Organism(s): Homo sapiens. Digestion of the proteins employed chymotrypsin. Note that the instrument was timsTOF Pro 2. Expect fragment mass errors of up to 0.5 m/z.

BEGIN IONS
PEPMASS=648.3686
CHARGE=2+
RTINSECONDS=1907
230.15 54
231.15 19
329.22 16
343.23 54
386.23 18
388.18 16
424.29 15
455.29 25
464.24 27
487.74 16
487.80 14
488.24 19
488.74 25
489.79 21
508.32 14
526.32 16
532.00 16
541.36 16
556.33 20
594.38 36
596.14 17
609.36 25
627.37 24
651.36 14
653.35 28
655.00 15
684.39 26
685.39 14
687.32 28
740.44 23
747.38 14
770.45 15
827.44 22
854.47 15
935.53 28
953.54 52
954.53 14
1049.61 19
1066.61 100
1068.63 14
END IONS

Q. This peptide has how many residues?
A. 14 residues in total.

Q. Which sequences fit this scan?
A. LGGVTIAQGGVLPN
Estimated confidence: almost certain, 99%

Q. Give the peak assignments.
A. y2 230.15 | y3 343.23 | y6 556.33 | y7 684.39 | y11 1068.63 | b6 541.36 | b8 740.44 | b10 854.47 | b11 953.54 | b12 1066.61 | y4-H2O 424.29 | b7-H2O 594.38 | b11-H2O 935.53 | b12-NH3 1049.61 | y7 iso1 685.39 | b11 iso1 954.53

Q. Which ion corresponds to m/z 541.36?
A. m/z 541.36, ion b6, the first 6 residues (LGGVTI), charge 1+.

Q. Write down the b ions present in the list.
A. b6, b8, b10, b11 and b12.

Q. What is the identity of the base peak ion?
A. The identity of the m/z 1066.61 peak is b12: the first 12 residues (LGGVTIAQGGVL), charge 1+.

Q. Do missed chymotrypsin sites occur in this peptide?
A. Missed cleavages: 1; C-terminal to L1.